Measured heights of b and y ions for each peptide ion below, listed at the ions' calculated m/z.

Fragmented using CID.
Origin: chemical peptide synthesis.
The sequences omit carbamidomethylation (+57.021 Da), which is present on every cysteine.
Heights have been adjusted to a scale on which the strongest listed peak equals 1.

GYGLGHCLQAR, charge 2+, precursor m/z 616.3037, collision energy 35
221.092   0.06 "b2" | 246.156   0.06 "y2" | 278.114   0.20 "b3" | 374.215   0.11 "y3" | 391.198   0.02 "b4" |
392.698   0.26 "y6^2+" | 421.208   0.29 "y7^2+" | 448.219   0.02 "b5" | 477.751   0.23 "y8^2+" | 487.299   0.21 "y4" |
506.261   0.98 "y9^2+" | 585.278   0.25 "b6" | 587.793   0.15 "y10^2+" | 647.329   0.69 "y5" | 745.309   0.12 "b7" |
784.388   0.42 "y6" | 841.410   1.00 "y7" | 858.393   0.09 "b8" | 954.494   0.05 "y8" | 986.451   0.08 "b9" |
1011.515   0.11 "y9" | 1057.488   0.07 "b10"

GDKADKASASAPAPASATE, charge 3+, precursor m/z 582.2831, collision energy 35
249.108   0.15 "y2" | 320.145   0.02 "y3" | 372.188   0.01 "b4" | 407.177   0.03 "y4" | 422.712   0.04 "b9^2+" |
466.228   0.07 "b10^2+" | 487.215   0.06 "b5" | 501.746   0.42 "b11^2+" | 550.273   0.06 "b12^2+" | 575.267   0.08 "y6" |
585.791   0.03 "b13^2+" | 634.318   0.03 "b14^2+" | 669.836   0.24 "b15^2+" | 713.352   0.12 "b16^2+" | 743.357   0.05 "y8" |
748.871   0.70 "b17^2+" | 799.394   1.00 "b18^2+" | 814.394   0.02 "y9" | 844.416   0.02 "b9" | 931.448   0.01 "b10" |
1002.485   0.07 "b11"

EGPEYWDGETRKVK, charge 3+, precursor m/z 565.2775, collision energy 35
265.692   0.08 "y4^2+" | 316.216   0.05 "y5^2+" | 409.248   0.68 "y7^2+" | 466.762   0.38 "y8^2+" | 530.377   0.19 "y4" |
559.801   0.18 "y9^2+" | 631.425   0.02 "y5" | 641.333   1.00 "y10^2+" | 705.854   0.14 "y11^2+" | 754.381   0.10 "y12^2+" |
774.360   0.05 "b13^2+" | 782.891   0.03 "y13^2+" | 817.489   0.02 "y7"

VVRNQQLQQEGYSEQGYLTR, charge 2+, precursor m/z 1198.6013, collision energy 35
355.245   0.02 "b3" | 389.251   0.03 "y3" | 469.288   0.03 "b4" | 552.314   0.03 "y4" | 597.347   0.05 "b5" |
609.336   0.11 "y5" | 612.328   0.02 "b10^2+" | 722.371   0.03 "b12^2+" | 725.405   0.10 "b6" | 737.394   0.46 "y6" |
830.408   0.02 "b14^2+" | 836.402   0.02 "y14^2+" | 838.489   0.09 "b7" | 866.437   0.11 "y7" | 900.432   0.02 "y15^2+" |
922.948   0.01 "b16^2+" | 953.469   0.22 "y8" | 964.461   0.02 "y16^2+" | 966.548   0.23 "b8" | 1004.480   0.02 "b17^2+" |
1061.022   0.03 "b18^2+" | 1094.607   0.24 "b9" | 1099.533   0.05 "y18^2+" | 1116.532   0.09 "y9" | 1149.067   0.05 "y19^2+" |
1173.553   1.00 "y10" | 1223.649   0.67 "b10" | 1280.671   0.06 "b11" | 1302.596   0.18 "y11" | 1430.655   0.19 "y12" |
1443.734   0.10 "b12" | 1530.766   0.06 "b13" | 1558.713   0.16 "y13" | 1659.808   0.42 "b14" | 1671.797   0.12 "y14" |
1787.867   0.07 "b15" | 1799.856   0.07 "y15" | 1844.889   0.05 "b16" | 1927.914   0.03 "y16"

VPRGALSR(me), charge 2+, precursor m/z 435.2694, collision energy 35
189.135   0.49 "y1" | 197.128   0.07 "b2" | 241.148   0.03 "b5^2+" | 259.158   0.01 "y5^2+" | 276.167   0.08 "y2" |
297.690   0.01 "b6^2+" | 337.209   0.76 "y6^2+" | 341.206   0.03 "b7^2+" | 353.230   0.22 "b3" | 385.735   0.73 "y7^2+" |
389.251   0.18 "y3" | 410.251   0.07 "b4" | 460.288   0.07 "y4" | 481.288   0.08 "b5" | 517.309   1.00 "y5" |
594.372   0.34 "b6" | 673.410   0.02 "y6" | 681.404   0.62 "b7"

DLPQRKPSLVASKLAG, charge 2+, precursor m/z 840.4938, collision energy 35
423.258   0.11 "y9^2+" | 454.230   0.16 "b4" | 610.331   0.11 "b5" | 710.917   0.47 "b13^2+" | 726.438   0.16 "y14^2+" |
738.426   0.11 "b6" | 758.477   0.32 "y8" | 767.459   0.63 "b14^2+" | 782.980   0.89 "y15^2+" | 802.978   1.00 "b15^2+" |
942.562   0.05 "y10" | 1035.595   0.05 "b9" | 1134.663   0.11 "b10" | 1205.700   0.05 "b11"

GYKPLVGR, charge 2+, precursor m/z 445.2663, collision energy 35
175.119   0.03 "y1" | 232.140   0.02 "y2" | 271.176   0.02 "y5^2+" | 331.209   0.05 "y3" | 335.224   0.18 "y6^2+" |
349.187   0.02 "b3" | 416.756   0.04 "y7^2+" | 541.346   1.00 "y5" | 559.324   0.02 "b5" | 658.392   0.01 "b6" |
669.441   0.04 "y6"

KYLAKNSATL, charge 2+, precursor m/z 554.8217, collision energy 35
233.150   0.18 "y2" | 292.166   0.18 "b2" | 304.187   0.03 "y3" | 391.219   0.03 "y4" | 405.250   0.18 "b3" |
409.243   0.03 "y8^2+" | 438.751   0.05 "b8^2+" | 476.287   0.30 "b4" | 489.274   0.24 "b9^2+" | 490.774   0.05 "y9^2+" |
505.262   0.04 "y5" | 604.382   0.14 "b5" | 633.357   0.19 "y6" | 704.394   0.38 "y7" | 718.425   0.04 "b6" |
805.457   0.07 "b7" | 817.478   0.74 "y8" | 876.494   0.31 "b8" | 977.541   0.03 "b9" | 980.541   1.00 "y9"

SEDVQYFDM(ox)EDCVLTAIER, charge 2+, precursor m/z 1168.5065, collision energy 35
332.109   0.05 "b3" | 417.246   0.40 "y3" | 431.177   0.09 "b4" | 488.283   0.53 "y4" | 538.774   0.02 "y9^2+" |
559.236   0.15 "b5" | 589.330   0.92 "y5" | 676.813   0.05 "y11^2+" | 702.414   0.94 "y6" | 722.299   0.31 "b6" |
734.326   0.03 "y12^2+" | 801.483   0.27 "y7" | 807.861   0.04 "y13^2+" | 869.368   0.25 "b7" | 889.392   0.11 "y14^2+" |
953.422   0.43 "y15^2+" | 961.514   0.44 "y8" | 984.395   0.15 "b8" | 1002.956   0.16 "y16^2+" | 1060.469   0.05 "y17^2+" |
1076.541   0.51 "y9" | 1124.990   0.06 "y18^2+" | 1131.430   0.12 "b9" | 1205.583   0.38 "y10" | 1260.473   0.15 "b10" |
1352.618   0.41 "y11" | 1375.500   0.19 "b11" | 1467.645   1.00 "y12" | 1535.530   0.06 "b12" | 1614.714   0.96 "y13" |
1634.599   0.21 "b13" | 1747.683   0.20 "b14" | 1777.777   0.55 "y14" | 1848.730   0.14 "b15" | 1905.836   0.05 "y15" |
1919.767   0.11 "b16"

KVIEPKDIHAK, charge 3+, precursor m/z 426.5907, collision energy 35
147.113   0.01 "y1" | 218.150   0.03 "y2" | 292.164   0.02 "y5^2+" | 341.255   0.03 "b3" | 355.209   0.02 "y3" |
404.737   1.00 "y7^2+" | 405.740   0.46 "b7^2+" | 468.293   0.05 "y4" | 469.259   0.03 "y8^2+" | 470.297   0.20 "b4" |
525.801   0.13 "y9^2+" | 530.811   0.05 "b9^2+" | 566.330   0.17 "b10^2+" | 567.350   0.04 "b5" | 575.335   0.37 "y10^2+" |
583.320   0.09 "y5" | 808.468   0.02 "y7"